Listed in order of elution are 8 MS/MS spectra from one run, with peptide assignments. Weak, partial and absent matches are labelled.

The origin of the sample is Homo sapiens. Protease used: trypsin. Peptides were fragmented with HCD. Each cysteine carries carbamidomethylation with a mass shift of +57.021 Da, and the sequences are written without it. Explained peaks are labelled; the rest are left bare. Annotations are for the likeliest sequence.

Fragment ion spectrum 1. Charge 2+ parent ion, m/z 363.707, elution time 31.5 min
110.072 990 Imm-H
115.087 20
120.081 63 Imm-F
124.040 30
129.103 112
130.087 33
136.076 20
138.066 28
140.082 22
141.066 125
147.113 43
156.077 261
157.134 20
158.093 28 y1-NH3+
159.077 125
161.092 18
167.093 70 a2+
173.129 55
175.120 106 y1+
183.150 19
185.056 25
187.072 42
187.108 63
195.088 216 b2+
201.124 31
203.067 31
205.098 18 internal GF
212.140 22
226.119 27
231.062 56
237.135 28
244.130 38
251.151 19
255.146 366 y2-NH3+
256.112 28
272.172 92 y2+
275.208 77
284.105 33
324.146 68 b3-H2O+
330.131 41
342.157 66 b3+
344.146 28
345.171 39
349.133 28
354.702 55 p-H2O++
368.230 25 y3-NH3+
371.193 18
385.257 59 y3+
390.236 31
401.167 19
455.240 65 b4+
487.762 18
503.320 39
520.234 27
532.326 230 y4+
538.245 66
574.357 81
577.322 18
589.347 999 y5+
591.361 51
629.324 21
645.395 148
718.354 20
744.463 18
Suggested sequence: HGFLPR (0.98)
Share of listed intensity explained: 62%
Cleavages seen: 5 of 5
From protein: Myelin basic protein (MBP, P02686)
Organism: Homo sapiens
Residues the ladder does not order: none

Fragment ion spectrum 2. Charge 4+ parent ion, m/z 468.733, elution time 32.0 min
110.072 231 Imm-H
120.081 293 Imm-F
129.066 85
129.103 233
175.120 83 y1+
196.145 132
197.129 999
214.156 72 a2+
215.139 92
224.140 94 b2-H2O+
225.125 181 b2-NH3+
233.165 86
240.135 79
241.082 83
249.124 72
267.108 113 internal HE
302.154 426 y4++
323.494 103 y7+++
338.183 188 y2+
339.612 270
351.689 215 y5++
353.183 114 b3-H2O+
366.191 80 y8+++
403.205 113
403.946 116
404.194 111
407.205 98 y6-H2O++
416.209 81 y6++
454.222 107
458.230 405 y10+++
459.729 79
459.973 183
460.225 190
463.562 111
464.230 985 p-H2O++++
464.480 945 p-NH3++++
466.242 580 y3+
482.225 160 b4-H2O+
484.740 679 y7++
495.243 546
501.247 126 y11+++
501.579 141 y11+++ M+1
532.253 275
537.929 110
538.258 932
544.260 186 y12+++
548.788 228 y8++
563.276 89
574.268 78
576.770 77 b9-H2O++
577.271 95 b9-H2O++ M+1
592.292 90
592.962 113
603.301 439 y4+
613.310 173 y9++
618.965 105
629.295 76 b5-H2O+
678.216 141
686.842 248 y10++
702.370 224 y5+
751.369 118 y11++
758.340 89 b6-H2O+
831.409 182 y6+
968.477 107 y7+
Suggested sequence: QLQ[Deamidated]EFEKHEVHQYR (0.65) / Q[Deamidated]LQEFEKHEVHQYR (0.30)
The fragments leave the site open.
From protein: Dual specificity protein phosphatase 22 (DUSP22, Q9NRW4)
Organism: Homo sapiens

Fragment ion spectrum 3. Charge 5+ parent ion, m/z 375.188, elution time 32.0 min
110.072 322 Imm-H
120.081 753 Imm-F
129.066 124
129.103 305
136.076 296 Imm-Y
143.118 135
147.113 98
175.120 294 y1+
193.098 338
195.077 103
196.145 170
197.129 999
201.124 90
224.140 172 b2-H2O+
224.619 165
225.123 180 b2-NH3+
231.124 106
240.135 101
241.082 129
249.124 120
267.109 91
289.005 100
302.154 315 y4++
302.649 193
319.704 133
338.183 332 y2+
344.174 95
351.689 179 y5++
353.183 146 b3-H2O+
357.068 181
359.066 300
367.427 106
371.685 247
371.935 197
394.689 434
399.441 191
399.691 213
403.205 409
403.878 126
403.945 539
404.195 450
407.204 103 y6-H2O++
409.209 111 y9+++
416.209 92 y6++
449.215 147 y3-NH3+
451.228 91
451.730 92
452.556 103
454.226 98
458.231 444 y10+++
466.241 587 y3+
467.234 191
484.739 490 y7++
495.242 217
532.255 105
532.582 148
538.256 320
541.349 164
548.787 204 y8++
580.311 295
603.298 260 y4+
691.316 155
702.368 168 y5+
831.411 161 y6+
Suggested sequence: QLQ[Deamidated]EFEKHEVHQYR (0.60) / Q[Deamidated]LQEFEKHEVHQYR (0.35)
The fragments leave the site open.
From protein: Dual specificity protein phosphatase 22 (DUSP22, Q9NRW4)
Organism: Homo sapiens

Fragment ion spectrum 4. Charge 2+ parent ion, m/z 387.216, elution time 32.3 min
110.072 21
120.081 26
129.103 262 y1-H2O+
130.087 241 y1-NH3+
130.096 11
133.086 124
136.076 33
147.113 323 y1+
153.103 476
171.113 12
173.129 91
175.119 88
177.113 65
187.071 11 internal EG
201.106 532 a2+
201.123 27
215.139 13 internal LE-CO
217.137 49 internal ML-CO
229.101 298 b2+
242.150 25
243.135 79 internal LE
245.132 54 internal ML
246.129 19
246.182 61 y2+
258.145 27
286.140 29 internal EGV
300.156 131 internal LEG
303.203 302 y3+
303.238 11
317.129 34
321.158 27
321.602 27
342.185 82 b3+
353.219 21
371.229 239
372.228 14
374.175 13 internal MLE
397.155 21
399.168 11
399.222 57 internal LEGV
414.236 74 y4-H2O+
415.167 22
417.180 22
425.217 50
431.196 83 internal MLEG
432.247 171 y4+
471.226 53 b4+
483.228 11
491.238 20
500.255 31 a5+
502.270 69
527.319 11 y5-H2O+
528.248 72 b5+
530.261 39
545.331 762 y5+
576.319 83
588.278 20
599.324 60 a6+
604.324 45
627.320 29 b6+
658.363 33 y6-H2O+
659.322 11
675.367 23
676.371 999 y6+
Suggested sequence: PMLEGVK (0.99)
Share of listed intensity explained: 72%
Cleavages seen: 6 of 6
From protein: Dual specificity protein phosphatase 22 (DUSP22, Q9NRW4)
Organism: Homo sapiens
Residues the ladder does not order: none

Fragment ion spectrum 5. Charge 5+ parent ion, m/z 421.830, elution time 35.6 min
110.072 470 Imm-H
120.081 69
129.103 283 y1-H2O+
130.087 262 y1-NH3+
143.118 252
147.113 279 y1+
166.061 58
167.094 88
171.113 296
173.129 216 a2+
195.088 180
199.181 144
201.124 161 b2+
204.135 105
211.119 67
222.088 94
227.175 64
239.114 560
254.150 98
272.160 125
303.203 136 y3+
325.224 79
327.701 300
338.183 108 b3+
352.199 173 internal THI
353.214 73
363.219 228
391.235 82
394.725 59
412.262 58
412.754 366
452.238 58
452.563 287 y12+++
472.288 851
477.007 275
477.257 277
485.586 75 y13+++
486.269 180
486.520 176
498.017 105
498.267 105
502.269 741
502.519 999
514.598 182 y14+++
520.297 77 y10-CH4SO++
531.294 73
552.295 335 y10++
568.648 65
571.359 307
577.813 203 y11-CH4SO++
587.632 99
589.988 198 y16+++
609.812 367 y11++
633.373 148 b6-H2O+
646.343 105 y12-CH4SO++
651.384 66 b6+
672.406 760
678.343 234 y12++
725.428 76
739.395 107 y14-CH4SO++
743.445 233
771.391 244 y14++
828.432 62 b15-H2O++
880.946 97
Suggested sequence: VTHILSVHDSARPM[Oxidation]LEGVK (0.99)
Share of listed intensity explained: 35%
Cleavages seen: 9 of 18
From protein: Dual specificity protein phosphatase 22 (DUSP22, Q9NRW4)
Organism: Homo sapiens
Residues the ladder does not order: V1-T2, S10-E16, G17-V18

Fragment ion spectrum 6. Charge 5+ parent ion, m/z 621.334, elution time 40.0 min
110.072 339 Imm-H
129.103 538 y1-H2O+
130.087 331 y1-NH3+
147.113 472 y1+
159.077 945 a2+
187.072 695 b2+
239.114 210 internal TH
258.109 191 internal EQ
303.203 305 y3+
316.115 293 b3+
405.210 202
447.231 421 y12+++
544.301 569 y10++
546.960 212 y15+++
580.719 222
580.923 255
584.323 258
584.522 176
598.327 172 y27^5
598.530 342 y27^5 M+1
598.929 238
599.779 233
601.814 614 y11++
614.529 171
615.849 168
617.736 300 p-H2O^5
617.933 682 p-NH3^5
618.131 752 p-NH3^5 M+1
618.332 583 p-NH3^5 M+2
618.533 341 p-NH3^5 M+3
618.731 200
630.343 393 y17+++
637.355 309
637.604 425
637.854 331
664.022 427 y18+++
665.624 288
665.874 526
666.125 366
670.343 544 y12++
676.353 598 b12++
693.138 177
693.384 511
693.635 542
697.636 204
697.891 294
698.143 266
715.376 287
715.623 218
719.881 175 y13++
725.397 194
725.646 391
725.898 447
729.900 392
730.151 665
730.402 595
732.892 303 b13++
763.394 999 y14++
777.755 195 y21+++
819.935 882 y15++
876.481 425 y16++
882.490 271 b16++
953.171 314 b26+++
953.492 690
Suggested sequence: DAEQLSKNKVTHILSVHDSARPMLEGVK (0.99)
Share of listed intensity explained: 59%
Cleavages seen: 16 of 27
From protein: Dual specificity protein phosphatase 22 (DUSP22, Q9NRW4)
Organism: Homo sapiens
Residues the ladder does not order: Q4-K7, N8-V10, S19-E25

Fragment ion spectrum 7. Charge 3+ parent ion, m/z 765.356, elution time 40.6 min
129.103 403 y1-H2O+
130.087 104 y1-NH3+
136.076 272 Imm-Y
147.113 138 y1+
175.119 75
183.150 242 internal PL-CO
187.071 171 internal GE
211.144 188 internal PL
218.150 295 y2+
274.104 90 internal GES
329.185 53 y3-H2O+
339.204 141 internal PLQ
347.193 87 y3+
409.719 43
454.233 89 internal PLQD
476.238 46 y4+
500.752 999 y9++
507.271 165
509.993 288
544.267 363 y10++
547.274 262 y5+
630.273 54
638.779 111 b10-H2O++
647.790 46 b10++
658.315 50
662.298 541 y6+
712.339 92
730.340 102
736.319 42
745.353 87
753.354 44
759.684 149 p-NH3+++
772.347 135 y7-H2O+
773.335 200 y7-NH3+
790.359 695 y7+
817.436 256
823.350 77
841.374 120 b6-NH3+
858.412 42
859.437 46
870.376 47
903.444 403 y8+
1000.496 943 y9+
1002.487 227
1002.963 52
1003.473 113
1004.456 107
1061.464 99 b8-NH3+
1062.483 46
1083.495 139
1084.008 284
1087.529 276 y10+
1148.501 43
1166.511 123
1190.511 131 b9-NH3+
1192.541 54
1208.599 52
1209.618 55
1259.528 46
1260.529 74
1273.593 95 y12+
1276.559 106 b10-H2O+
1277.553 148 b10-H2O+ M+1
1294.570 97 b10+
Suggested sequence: [Carbamyl]-Q[Deamidated]WLKEEYGESPLQDAEEAK (0.98)
Share of listed intensity explained: 74%
Cleavages seen: 11 of 18
From protein: Dual specificity protein phosphatase 22 (DUSP22, Q9NRW4)
Organism: Homo sapiens
Residues the ladder does not order: Q1-Y7, G8-E9

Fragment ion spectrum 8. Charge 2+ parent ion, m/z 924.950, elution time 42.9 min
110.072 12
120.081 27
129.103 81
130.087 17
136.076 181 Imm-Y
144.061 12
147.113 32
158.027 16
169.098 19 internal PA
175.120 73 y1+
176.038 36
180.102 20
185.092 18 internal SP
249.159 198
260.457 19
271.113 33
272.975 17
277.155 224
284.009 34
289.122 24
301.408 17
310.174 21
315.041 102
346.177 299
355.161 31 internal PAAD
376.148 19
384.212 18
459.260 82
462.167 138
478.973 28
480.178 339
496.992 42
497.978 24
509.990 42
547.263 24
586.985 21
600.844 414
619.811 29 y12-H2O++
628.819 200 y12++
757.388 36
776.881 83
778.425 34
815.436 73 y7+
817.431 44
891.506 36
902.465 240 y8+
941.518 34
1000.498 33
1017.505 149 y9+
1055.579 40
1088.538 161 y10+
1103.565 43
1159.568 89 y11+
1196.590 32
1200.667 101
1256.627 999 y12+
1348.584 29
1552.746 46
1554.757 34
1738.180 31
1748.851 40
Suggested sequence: [Carbamyl]-YLCIPAADSPSQNLTR (0.90)
Share of listed intensity explained: 42%
Cleavages seen: 7 of 15
From protein: Dual specificity protein phosphatase 22 (DUSP22, Q9NRW4)
Organism: Homo sapiens
Residues the ladder does not order: Y1-I4, P10-T15